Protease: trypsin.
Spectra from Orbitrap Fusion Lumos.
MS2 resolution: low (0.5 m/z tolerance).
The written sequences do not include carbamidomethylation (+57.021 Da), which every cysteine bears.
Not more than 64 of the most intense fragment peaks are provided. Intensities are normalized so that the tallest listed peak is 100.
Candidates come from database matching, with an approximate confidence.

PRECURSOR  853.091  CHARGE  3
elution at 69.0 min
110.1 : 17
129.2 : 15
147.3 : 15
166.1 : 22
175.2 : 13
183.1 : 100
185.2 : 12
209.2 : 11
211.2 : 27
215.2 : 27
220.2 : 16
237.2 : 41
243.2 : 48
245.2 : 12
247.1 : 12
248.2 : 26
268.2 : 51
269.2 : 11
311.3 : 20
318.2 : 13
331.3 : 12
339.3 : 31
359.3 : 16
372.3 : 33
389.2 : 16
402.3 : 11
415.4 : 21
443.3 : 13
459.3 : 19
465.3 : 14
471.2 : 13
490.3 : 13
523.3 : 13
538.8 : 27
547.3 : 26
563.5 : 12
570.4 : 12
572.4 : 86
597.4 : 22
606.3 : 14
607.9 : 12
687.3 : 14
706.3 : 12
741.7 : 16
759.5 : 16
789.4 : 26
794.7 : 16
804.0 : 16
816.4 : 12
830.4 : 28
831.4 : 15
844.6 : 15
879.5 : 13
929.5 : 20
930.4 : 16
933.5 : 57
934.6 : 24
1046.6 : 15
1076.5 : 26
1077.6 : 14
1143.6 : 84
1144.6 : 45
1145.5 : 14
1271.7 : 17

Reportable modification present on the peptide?
Yes, the peptide has oxidation on M10.

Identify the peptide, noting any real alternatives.
LEEVGCAAVM[+15.9949]PLGAPIGSNQGLETK (high, 99%)

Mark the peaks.
215.2 = a2, 243.2 = b2, 248.2 = y2, 372.3 = b3, 471.2 = b4, 490.3 = y4, 547.3 = y5, 572.4 = y11 2+, 607.9 = y12 2+, 741.7 = y15 2+, 759.5 = b7, 789.4 = y7, 804.0 = b16-H2O 2+, 830.4 = b8, 831.4 = b8 13C, 929.5 = b9, 933.5 = y9, 934.6 = y9 13C, 1046.6 = y10, 1076.5 = b10, 1077.6 = b10 13C, 1143.6 = y11, 1144.6 = y11 13C, 1271.7 = y13

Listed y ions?
y2, y4, y5, y7, y9, y10, y11, y12, y13 and y15.